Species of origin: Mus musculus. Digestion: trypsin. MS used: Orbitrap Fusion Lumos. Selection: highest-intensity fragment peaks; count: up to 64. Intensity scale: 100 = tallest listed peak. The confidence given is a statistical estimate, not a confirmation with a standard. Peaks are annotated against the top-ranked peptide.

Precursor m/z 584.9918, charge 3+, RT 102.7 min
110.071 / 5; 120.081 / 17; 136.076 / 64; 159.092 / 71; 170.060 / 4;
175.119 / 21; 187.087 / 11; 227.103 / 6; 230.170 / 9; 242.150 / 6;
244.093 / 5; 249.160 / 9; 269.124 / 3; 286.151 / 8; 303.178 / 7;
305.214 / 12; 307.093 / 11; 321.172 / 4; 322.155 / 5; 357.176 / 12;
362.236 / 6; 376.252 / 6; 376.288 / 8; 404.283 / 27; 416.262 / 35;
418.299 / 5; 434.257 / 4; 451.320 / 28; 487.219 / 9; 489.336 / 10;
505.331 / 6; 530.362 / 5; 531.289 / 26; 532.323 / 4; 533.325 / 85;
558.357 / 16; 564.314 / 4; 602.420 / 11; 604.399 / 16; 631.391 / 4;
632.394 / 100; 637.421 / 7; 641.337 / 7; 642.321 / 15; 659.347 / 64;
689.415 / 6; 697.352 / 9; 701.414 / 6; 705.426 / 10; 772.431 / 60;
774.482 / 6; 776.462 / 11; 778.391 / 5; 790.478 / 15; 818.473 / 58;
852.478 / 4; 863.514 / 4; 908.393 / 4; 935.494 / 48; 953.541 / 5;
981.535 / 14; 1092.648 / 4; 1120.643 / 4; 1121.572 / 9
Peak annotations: {"136.08": "Imm-Y", "159.09": "Imm-W", "175.12": "y1", "242.15": "internal IQ", "244.09": "internal QD", "286.15": "y2-NH3", "303.18": "y2", "305.21": "cleaved tag", "321.17": "y5-H2O(2+)", "357.18": "internal IQD", "376.29": "a1", "404.28": "b1", "416.26": "y3", "505.33": "a2", "531.29": "y4", "533.33": "b2", "604.40": "a3", "632.39": "b3", "641.34": "y5-H2O", "642.32": "y5-NH3", "659.35": "y5", "772.43": "y6", "790.48": "a4", "818.47": "b4", "935.49": "y7", "953.54": "a5", "981.54": "b5", "1121.57": "y8"}
Interpretation: (tmtpro)-VEVWYIQDLQR, confident
PTMs: a TMTpro tag on the N-terminus; Explained intensity: 75%; Protein match: Villin-like protein (Vill, Q91YD6); Location: 393-403; Protein's organism: Mus musculus